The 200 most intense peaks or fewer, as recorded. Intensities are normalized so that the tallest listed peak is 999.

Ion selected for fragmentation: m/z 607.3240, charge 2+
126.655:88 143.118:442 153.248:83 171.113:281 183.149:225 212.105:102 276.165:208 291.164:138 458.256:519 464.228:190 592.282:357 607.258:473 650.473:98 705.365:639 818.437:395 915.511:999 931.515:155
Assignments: 291.164 y3+ +SGK, 818.437 y8+, 931.515 y9+ +I
Best candidate: APNIGDLLESGK
Chance of being right: 90%
Modifications: none; Elemental formula: C52H88N14O19; Calculated mass: 1212.6350 Da; Error: -1.3 ppm; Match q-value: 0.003; From protein: Carbamoyl phosphate synthase large chain (carB, A0A4V1GM06); Observed mass: 1212.633 Da; Residues whose order the peaks leave open: A1-N3, G5-E9, S10-K12

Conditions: The biological source of the sample is Eubacterium maltosivorans. Cell pellets were sonicated, reduced (DTT), denatured (urea), alkylated (acrylamide), cleaned up by PAC on speedbeads, trypsin-digested overnight; peptides analysed by nanoLC-MS/MS on an Orbitrap Exploris 480. Experimental condition: material: cells; medium: basal medium with 2.5 g/L peptone and 2.5 g/L yeast extract; time: late exponential phase. Digestion of the proteins employed trypsin. Mass spectrometer: Orbitrap Exploris 480. Fragmentation method: HCD.